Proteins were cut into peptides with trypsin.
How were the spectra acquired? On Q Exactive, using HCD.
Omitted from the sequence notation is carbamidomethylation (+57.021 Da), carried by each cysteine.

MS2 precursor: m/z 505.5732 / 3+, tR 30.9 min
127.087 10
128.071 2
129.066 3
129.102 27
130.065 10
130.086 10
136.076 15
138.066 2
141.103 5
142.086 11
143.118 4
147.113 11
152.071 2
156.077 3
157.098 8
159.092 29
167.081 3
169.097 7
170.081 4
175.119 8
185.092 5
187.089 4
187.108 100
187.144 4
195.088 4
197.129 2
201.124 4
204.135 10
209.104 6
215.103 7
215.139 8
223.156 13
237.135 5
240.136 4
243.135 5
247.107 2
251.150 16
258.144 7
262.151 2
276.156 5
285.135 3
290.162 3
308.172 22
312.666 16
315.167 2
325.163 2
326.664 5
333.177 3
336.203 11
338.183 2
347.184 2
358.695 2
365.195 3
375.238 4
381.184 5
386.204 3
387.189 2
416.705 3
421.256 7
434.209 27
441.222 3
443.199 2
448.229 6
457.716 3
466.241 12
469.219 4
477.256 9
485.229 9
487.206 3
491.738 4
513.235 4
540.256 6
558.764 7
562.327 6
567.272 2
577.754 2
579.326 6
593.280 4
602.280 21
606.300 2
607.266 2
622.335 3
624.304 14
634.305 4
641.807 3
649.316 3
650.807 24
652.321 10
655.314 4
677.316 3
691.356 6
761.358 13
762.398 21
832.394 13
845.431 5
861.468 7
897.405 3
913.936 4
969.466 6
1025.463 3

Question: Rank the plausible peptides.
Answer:
1) DVPSFHAHGYQEK | very strong, 99%

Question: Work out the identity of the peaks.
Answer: {"y1-H2O": 129.102, "y1-NH3": 130.086, "imm(Y)": 136.076, "y1": 147.113, "a2": 187.108, "b2": 215.103, "y2-H2O": 258.144, "y2": 276.156, "y6++": 381.184, "y3-H2O": 386.204, "y3-NH3": 387.189, "y7++": 416.705, "y11+++": 434.209, "int PSFH": 469.219, "y8++": 485.229, "int PSFHA": 540.256, "y9++": 558.764, "y4": 567.272, "y10-H2O++": 593.280, "y10++": 602.280, "y5-NH3": 607.266, "y5": 624.304, "y11-H2O++": 641.807, "y11++": 650.807, "int PSFHAH": 677.316, "y6": 761.358, "y7": 832.394, "y8": 969.466}